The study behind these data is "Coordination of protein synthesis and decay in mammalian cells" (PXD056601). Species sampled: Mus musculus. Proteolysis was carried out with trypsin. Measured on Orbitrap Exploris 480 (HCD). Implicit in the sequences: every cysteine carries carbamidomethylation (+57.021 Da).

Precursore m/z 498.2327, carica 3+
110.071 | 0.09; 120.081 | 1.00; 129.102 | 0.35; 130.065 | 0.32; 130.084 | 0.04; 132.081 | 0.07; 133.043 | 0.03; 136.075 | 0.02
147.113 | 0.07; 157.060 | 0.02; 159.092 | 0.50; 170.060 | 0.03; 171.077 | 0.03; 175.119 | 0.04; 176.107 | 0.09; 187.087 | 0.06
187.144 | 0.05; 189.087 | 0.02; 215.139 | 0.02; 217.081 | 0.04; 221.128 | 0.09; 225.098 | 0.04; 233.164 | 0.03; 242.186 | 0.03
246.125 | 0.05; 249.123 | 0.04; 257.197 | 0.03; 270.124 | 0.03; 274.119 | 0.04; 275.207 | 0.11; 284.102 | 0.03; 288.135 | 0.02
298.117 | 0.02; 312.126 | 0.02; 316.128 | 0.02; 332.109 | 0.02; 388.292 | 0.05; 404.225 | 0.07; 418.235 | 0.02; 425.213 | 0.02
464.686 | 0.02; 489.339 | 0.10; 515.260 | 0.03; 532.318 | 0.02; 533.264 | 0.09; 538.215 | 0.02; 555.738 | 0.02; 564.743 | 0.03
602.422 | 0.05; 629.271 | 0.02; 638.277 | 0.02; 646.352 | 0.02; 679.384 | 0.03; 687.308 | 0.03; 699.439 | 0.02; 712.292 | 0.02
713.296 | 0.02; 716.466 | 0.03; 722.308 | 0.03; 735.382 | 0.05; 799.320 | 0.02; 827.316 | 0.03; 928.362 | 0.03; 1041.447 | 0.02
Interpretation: SHSIFDCLESAAR (99%)
Modifications: only the fixed ones
Formula: C62H97N19O22S
Precursor error: -0.9 ppm
Cleavages seen: 8 of 12
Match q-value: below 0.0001
Source protein: U5 small nuclear ribonucleoprotein TSSC4 (Tssc4, Q9JHE7)
Residues: 90-102
Neutral mass: 1491.676 Da
Residues the ladder does not order: S1-H2, F5-D6, S10-A12
Fragment assignments: 110.071 is Imm-H, 120.081 is Imm-F, 133.043 is Imm-C(cam), 175.119 is y1, 225.098 is b2, 312.126 is b3, 404.225 is y4, 425.213 is b4, 515.260 is y5-H2O, 533.264 is y5, 646.352 is y6, 687.308 is b6